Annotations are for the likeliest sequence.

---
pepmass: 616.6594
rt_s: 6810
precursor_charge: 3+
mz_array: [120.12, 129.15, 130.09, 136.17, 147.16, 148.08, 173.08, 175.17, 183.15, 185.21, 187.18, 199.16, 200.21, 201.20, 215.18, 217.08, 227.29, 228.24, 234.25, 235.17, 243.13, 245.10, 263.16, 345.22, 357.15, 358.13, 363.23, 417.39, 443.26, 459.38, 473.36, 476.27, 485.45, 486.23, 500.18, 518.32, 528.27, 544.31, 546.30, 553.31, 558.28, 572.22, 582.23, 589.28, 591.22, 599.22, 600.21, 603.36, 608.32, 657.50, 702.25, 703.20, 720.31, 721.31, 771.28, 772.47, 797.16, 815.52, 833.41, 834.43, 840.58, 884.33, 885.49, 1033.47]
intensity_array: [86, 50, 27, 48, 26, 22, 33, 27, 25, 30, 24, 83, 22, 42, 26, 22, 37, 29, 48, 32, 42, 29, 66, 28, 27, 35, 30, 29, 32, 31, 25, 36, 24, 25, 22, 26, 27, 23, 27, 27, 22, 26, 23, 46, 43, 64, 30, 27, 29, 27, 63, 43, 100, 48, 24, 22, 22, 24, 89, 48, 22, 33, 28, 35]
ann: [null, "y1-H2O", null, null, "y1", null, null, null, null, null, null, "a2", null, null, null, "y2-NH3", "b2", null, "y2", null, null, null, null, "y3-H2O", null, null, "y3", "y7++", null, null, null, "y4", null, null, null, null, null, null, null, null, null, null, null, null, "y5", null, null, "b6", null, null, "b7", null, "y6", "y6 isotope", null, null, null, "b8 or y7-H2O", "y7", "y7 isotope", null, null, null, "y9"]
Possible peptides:
1. ILGM[+15.9949]GDVLSLIEDIESK, probability 99%
Molecular formula: C80H138N18O29S
Precursor error: -1.8 ppm
Neutral mass: 1846.956 Da

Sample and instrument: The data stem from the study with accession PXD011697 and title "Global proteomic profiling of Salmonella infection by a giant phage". The sample was obtained from Salmonella phage SPN3US. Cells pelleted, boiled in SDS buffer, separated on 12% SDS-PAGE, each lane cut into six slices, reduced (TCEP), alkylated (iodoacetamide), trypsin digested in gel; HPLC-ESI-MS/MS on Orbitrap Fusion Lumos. Proteolysis was carried out with trypsin. The measurements were made on Orbitrap Fusion Lumos. Low-resolution MS/MS; allow 0.5 m/z on fragment masses.